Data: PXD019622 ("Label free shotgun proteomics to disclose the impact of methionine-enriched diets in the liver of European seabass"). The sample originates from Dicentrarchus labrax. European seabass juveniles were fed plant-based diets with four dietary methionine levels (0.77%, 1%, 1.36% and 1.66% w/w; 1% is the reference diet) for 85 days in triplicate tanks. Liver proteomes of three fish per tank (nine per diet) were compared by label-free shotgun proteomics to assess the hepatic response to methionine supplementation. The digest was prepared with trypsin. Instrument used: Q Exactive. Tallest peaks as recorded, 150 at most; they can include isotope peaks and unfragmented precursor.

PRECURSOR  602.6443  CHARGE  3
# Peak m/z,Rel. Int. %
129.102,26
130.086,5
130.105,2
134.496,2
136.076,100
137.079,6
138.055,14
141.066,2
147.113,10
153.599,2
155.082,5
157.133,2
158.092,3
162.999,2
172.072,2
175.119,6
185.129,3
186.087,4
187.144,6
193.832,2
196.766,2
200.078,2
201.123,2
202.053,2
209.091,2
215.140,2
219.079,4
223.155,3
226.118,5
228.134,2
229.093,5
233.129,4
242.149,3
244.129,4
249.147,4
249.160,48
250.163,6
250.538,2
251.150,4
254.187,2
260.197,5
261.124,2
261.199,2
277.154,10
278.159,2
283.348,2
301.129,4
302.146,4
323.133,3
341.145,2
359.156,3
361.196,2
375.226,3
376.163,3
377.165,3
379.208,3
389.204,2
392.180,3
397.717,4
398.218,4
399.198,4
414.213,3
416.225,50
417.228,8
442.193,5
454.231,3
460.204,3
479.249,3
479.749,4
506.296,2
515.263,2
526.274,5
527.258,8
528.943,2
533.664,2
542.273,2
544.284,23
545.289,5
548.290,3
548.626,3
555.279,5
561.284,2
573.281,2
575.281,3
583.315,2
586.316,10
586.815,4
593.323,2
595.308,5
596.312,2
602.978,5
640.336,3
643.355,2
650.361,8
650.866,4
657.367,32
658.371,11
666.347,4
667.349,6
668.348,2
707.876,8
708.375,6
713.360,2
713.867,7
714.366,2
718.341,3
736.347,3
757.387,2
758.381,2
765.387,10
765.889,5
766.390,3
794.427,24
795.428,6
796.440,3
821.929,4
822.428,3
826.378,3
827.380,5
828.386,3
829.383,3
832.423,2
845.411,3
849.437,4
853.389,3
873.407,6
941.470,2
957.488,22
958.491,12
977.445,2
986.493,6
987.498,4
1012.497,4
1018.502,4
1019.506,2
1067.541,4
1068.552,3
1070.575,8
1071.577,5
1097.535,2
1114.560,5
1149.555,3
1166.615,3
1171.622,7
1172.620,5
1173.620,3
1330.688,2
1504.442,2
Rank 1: YLDDKTIYHLQPSGR (confident)
Calculated monoisotopic mass: 1804.9108 Da
Precursor mass error: +0.2 ppm
Backbone bonds with an ion: 12 of 14
Protein match: S-adenosylmethionine synthase (mat1a, A0A8C4D966)
Location: 228-242
Protein's organism: Dicentrarchus labrax
Order not fixed by the main ion series: P12-G14
Fragment matches: 136.076 (imm. Y); 137.079 (imm. Y isotope); 158.092 (y1-NH3); 175.119 (y1); 187.144 (internal-TI-CO); 215.140 (internal-TI); 223.155 (internal-HL-CO); 226.118 (internal-QP); 242.149 (internal-LQ); 244.129 (internal-DK); 249.160 (a2); 250.163 (a2 isotope); 251.150 (internal-HL); 277.154 (b2); 278.159 (b2 isotope); 301.129 (internal-YH); 302.146 (y3-NH3); 359.156 (internal-DDK); 379.208 (internal-HLQ); 389.204 (y7-NH3++); 392.180 (b3); 397.717 (y7++); 398.218 (y4-H2O); 399.198 (y4-NH3); 414.213 (internal-IYH); 416.225 (y4); 417.228 (y4 isotope); 460.204 (internal-DDKT); 479.249 (y8++); 479.749 (y8++ isotope); 506.296 (internal-KTIY); 515.263 (internal-TIYH); 526.274 (y5-H2O); 527.258 (y5-NH3); 542.273 (internal-YHLQ); 544.284 (y5); 545.289 (y5 isotope); 548.290 (y14+++); 548.626 (y14+++ isotope); 575.281 (b9++); 586.316 (y10++); 586.815 (y10++ isotope); 640.336 (y6-NH3); 650.361 (y11++); 650.866 (y11++ isotope); 657.367 (y6); 658.371 (y6 isotope); 707.876 (y12++); 708.375 (y12++ isotope); 718.341 (b6-H2O); 736.347 (b6); 765.387 (y13++); 765.889 (y13++ isotope); 766.390 (y13++ 2nd isotope); 794.427 (y7); 795.428 (y7 isotope); 821.929 (y14++); 822.428 (y14++ isotope); 849.437 (b7); 957.488 (y8); 958.491 (y8 isotope); 1012.497 (b8); 1070.575 (y9); 1071.577 (y9 isotope); 1149.555 (b9); 1171.622 (y10); 1172.620 (y10 isotope); 1173.620 (y10 2nd isotope)